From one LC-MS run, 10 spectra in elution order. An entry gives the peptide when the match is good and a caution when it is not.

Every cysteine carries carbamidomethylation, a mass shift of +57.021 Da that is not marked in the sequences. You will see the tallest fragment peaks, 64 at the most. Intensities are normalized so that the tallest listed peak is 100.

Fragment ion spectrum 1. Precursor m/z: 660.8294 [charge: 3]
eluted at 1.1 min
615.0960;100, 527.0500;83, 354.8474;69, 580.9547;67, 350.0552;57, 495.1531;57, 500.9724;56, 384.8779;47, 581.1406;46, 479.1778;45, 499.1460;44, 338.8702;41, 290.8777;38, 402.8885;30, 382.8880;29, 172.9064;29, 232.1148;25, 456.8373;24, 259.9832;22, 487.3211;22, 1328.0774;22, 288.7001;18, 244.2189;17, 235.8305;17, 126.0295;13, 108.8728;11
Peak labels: nothing assigned
Putative peptide: not identified
Observed mass: 1979.466 Da

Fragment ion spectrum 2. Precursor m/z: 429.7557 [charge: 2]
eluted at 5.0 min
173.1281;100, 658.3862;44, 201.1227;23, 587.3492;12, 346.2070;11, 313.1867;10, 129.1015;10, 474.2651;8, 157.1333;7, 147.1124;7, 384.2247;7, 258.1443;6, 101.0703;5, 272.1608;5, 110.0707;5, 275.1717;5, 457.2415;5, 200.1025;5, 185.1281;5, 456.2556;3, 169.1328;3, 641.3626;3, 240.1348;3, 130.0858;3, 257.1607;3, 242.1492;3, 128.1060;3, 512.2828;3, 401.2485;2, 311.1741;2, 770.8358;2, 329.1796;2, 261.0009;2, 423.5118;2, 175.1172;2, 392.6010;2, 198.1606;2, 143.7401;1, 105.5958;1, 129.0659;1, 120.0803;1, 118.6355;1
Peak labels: 147.1124 y1+ | 275.1717 y2+ | 346.2070 y3+ | 474.2651 y4+ | 587.3492 y5+ | 658.3862 y6+ | 201.1227 b2+ | 272.1608 b3+ | 129.1015 y1-H2O+ | 130.0858 y1-NH3+ | 257.1607 y2-H2O+ | 258.1443 y2-NH3+ | 329.1796 y3-NH3+ | 456.2556 y4-H2O+ | 457.2415 y4-NH3+ | 641.3626 y6-NH3+ | 173.1281 a2+ | 157.1333 internal LA-CO | 185.1281 internal LA | 200.1025 internal QA | 242.1492 internal LQ | 313.1867 internal ALQ | 384.2247 internal ALQA | 101.0703 imm(Q)
Putative peptide: SLALQAQK (95%)
Backbone bonds with an ion: 6 of 7 | Observed mass: 857.497 Da

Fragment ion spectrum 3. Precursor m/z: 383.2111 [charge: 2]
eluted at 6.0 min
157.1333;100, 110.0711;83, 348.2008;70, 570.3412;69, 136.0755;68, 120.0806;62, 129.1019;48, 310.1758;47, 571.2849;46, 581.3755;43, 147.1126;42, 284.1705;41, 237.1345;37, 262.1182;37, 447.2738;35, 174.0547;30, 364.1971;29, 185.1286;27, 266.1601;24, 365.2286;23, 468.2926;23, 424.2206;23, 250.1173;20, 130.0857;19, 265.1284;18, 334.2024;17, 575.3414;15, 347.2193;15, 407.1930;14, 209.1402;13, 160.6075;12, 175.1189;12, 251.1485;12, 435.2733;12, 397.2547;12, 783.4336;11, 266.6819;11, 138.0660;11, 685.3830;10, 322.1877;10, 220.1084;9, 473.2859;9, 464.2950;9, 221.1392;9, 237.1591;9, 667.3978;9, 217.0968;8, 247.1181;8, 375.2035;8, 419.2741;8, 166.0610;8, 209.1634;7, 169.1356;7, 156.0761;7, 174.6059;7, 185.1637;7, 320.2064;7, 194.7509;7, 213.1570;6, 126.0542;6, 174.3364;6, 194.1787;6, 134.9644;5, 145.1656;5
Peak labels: nothing assigned
Putative peptide: unassigned
Observed mass: 764.408 Da

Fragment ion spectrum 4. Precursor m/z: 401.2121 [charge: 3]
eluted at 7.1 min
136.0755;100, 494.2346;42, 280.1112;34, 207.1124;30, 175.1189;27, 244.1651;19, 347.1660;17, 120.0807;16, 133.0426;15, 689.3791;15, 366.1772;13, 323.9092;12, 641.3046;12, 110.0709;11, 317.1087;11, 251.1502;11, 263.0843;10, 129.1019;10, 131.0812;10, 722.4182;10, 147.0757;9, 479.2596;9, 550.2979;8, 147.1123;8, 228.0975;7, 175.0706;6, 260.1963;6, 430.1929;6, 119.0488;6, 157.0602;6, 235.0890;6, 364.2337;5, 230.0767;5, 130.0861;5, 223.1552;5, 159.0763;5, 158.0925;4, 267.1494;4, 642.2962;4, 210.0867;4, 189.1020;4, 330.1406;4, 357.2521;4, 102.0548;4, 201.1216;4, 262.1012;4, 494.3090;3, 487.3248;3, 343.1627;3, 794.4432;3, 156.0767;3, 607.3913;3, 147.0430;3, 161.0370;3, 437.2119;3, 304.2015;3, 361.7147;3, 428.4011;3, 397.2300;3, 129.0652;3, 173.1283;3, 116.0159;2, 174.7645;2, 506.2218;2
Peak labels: 147.1123 y1+ | 244.1651 y2+ | 357.2521 y3+ | 343.1627 b3+ | 430.1929 b4+ | 129.1019 y1-H2O+ | 130.0861 y1-NH3+ | 120.0807 imm(F)
Putative peptide: QDVSPFGNIPK (55%); else something unlisted (45%)
Observed mass: 1200.614 Da

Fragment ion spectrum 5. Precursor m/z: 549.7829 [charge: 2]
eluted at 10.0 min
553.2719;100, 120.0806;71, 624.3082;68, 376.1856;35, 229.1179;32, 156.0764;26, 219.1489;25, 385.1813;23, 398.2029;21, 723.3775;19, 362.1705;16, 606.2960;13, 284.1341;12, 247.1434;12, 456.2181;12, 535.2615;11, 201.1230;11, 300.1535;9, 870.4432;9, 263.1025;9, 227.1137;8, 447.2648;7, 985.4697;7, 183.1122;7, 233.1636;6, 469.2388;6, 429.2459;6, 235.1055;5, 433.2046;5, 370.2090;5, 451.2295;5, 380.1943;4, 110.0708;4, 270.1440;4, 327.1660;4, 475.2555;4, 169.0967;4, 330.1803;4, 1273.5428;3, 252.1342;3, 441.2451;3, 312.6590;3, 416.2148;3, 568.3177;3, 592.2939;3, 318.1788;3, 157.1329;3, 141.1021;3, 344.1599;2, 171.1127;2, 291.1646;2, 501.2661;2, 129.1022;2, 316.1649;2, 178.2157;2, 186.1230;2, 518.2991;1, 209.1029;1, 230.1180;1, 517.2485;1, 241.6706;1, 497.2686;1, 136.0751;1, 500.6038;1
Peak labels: nothing assigned
Putative peptide: unassigned
Observed mass: 1097.551 Da

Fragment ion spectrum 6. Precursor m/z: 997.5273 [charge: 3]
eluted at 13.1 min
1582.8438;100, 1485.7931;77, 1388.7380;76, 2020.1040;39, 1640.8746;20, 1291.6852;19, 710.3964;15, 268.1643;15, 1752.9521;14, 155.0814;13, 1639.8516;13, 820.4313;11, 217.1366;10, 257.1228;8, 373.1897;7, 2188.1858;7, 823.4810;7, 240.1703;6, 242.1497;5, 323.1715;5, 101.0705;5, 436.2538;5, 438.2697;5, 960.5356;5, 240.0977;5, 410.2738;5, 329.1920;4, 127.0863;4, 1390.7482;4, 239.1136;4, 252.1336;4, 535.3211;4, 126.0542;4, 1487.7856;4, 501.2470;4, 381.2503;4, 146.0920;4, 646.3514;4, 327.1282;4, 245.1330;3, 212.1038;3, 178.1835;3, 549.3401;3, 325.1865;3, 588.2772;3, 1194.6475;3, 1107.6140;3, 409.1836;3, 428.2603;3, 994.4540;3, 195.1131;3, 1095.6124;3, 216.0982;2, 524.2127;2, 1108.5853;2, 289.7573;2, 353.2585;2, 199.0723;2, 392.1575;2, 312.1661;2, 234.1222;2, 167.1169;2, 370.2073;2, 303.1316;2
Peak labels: nothing assigned
Putative peptide: unidentified
Observed mass: 2989.560 Da

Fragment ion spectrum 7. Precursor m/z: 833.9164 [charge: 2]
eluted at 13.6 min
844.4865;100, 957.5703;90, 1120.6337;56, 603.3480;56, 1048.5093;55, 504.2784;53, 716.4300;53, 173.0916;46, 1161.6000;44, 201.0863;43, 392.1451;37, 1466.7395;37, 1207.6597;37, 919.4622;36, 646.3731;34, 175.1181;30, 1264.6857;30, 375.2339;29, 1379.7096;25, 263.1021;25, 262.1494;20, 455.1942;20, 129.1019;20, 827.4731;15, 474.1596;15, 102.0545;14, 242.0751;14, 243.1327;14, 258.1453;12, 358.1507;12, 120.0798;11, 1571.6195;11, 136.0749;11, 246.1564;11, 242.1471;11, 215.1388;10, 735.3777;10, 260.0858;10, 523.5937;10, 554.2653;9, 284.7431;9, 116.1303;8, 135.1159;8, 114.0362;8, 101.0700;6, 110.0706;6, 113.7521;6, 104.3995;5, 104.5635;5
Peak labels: nothing assigned
Putative peptide: unidentified
Observed mass: 1665.818 Da

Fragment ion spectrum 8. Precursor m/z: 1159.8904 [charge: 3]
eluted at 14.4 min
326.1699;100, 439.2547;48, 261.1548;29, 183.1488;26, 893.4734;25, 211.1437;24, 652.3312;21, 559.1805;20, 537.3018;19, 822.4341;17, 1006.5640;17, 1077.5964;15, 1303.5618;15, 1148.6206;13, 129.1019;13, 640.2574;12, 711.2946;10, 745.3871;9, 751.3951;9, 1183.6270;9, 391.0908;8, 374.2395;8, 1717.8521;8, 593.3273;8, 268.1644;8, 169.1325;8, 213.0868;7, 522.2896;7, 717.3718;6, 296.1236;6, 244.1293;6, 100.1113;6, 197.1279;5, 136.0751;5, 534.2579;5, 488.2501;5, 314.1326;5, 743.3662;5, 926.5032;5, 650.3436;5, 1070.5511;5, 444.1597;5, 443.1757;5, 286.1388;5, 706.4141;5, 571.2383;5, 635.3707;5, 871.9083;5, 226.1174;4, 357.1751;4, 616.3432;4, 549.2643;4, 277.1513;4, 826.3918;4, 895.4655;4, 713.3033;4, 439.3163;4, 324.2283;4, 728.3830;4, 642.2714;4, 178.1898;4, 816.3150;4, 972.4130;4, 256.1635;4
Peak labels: nothing assigned
Putative peptide: none found
Observed mass: 3476.649 Da

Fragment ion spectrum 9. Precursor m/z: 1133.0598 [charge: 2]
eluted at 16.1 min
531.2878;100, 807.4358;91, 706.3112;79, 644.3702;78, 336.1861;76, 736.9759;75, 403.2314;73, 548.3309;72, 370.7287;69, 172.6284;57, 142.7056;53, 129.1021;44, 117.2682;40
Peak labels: 403.2314 y4+ | 531.2878 y5+ | 644.3702 y6+ | 807.4358 y7+ | 129.1021 y1-H2O+
Putative peptide: VMNNLGTWIDWQYLQNAAK (60%); else something unlisted (40%)
Observed mass: 2264.105 Da

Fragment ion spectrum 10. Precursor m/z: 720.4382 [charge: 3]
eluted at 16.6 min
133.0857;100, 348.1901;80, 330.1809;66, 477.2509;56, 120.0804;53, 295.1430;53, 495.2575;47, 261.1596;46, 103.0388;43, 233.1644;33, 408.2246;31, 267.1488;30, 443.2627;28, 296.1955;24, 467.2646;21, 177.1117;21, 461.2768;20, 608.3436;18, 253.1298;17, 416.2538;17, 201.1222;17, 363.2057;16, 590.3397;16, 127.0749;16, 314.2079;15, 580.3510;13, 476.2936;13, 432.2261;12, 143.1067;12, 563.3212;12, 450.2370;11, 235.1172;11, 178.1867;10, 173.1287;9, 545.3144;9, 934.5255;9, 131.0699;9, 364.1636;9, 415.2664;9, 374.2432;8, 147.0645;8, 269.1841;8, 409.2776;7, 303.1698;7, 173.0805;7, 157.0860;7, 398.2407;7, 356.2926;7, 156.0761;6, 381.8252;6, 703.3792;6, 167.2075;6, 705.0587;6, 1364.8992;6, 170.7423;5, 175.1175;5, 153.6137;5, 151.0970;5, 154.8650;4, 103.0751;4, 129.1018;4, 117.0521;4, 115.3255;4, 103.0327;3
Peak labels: nothing assigned
Putative peptide: unassigned
Observed mass: 2158.293 Da

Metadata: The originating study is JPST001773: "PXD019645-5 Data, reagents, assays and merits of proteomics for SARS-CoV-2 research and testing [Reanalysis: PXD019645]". Deep-scale proteomes of cell line models used in SARS-CoV-2 research (Calu-3, Caco-2, ACE2-transfected A549, Vero E6) and proteome changes upon viral infection of Vero E6 cells, reanalysed here. The digestion used trypsin. For these measurements the instrument was Orbitrap Fusion Lumos.